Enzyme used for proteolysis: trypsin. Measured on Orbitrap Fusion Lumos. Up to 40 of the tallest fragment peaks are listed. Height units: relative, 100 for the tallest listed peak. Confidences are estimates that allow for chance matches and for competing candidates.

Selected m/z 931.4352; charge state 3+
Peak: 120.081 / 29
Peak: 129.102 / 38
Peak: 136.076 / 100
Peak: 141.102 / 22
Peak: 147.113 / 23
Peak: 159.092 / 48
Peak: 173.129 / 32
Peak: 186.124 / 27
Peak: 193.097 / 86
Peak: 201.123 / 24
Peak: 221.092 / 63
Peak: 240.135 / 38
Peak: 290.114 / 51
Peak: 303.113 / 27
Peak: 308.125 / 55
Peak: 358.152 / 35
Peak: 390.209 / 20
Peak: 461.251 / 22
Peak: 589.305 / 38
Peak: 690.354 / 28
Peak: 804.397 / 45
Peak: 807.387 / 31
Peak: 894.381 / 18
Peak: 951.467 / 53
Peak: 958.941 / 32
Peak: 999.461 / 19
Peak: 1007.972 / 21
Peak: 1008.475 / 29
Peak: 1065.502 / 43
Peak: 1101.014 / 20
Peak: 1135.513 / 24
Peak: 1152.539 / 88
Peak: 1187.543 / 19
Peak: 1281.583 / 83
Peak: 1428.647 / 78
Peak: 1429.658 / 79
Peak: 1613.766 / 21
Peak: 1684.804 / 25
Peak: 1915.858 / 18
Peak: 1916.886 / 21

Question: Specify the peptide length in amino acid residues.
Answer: Length: 24 residues.

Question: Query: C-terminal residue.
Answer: Arginine, i.e. R.

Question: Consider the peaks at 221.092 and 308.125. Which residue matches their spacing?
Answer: A gap of 87.033 fits serine (S), residue mass 87.032.

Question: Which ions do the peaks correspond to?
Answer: 136.076 = imm(Y); 1152.539 = y10; 193.097 = a2; 1281.583 = y11; 1429.658 = y12 13C; 1428.647 = y12; 221.092 = b2; 308.125 = b3; 951.467 = y8; 290.114 = b3-H2O; 159.092 = imm(W); 804.397 = y7; 1065.502 = y9; 589.305 = y5; 358.152 = int. GNW; 173.129 = int. SL-CO; 807.387 = y13^2; 120.081 = imm(F); 1008.475 = y17^2 13C; 690.354 = y6; 303.113 = int. C[+57.0215]AA; 1684.804 = y14; 1135.513 = y10-NH3; 201.123 = int. SL; 461.251 = y4; 1613.766 = y13; 1007.972 = y17^2; 1101.014 = y18^2; 390.209 = y3; 999.461 = y17-NH3^2; 1915.858 = y16

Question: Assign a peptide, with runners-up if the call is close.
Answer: GYSLGNWVC[+57.0215]AAK[+57.0215]FESNFNTQATNR [90%]

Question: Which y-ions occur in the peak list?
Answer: y3, y4, y5, y6, y7, y8, y9, y10, y11, y12, y13, y14, y16, y17 and y18.